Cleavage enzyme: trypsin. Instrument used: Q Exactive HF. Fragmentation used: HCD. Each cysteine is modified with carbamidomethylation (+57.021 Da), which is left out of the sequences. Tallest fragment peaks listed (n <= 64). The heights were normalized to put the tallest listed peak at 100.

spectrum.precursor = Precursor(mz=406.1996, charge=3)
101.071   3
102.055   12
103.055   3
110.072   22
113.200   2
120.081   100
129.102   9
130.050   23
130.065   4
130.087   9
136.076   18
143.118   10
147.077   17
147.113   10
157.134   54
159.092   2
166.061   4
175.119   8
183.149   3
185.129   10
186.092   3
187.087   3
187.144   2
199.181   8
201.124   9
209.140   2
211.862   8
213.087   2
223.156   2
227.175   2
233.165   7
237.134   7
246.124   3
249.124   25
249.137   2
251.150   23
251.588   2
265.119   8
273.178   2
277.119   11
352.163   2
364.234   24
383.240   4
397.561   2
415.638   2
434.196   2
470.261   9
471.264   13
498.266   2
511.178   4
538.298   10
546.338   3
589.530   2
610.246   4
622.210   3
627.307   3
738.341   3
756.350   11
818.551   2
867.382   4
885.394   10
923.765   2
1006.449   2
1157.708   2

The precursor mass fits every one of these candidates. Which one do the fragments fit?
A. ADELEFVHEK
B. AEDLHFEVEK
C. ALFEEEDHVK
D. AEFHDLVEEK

It is C, ALFEEEDHVK.

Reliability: 0.99
Peak assignments: 102.055 immonium E | 110.072 immonium H | 120.081 immonium F | 129.102 y1-H2O | 130.087 y1-NH3 | 147.113 y1 | 157.134 a2 | 185.129 b2 | 209.140 HV-CO internal | 237.134 HV internal | 249.124 FE-CO internal | 277.119 FE internal | 352.163 DHV internal | 383.240 y3 | 434.196 y7-H2O++ | 498.266 y4 | 511.178 EEDH internal | 627.307 y5 | 738.341 y6-H2O | 756.350 y6 | 867.382 y7-H2O | 885.394 y7